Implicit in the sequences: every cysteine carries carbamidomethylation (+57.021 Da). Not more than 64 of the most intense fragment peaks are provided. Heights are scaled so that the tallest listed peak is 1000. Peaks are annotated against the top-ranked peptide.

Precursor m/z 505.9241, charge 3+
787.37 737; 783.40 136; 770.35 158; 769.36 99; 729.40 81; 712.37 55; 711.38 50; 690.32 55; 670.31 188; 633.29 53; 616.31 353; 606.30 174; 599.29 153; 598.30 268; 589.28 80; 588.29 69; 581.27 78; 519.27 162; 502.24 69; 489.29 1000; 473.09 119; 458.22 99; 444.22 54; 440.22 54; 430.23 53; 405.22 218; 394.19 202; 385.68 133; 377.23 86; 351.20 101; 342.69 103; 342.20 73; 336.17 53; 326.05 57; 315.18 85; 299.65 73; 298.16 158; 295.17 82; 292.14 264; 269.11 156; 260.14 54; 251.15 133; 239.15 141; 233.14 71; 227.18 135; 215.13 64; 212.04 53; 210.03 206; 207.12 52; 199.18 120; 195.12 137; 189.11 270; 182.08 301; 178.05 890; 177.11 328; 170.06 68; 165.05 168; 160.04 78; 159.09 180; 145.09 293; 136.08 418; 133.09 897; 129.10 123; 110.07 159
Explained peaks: 182.08 y1 | 269.11 y2 | 633.29 y5 | 690.32 y6 | 787.37 y7 | 394.19 y7^2+ | 315.18 b2 | 444.22 b3 | 616.31 b5 | 729.40 b6 | 769.36 y7-18 | 770.35 y7-17 | 385.68 y7-17^2+ | 298.16 b2-17 | 598.30 b5-18 | 299.65 b5-18^2+ | 711.38 b6-18 | 712.37 b6-17 | 292.14 internal PGH | 405.22 internal IPGH | 430.23 internal KEAT | 519.27 internal PGHLN | 606.30 internal PGHLNS | 110.07 imm(H) | 136.08 imm(Y) | 159.09 imm(W)
Proposed peptide: WKEATIPGHLNSY (confidence 99%)
Precursor mass error: -0.9 ppm | Intensity explained: 41% | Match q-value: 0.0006 | Precursor neutral mass: 1514.750 Da | Cleavage: one end was not made by the enzyme | Order not shown by the fragments: W1-K2, A4-T5, H9-N11

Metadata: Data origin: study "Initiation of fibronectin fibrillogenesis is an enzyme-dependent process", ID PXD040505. Sample source (organism): Homo sapiens. enzyme=trypsin. Method used for fragmentation: HCD.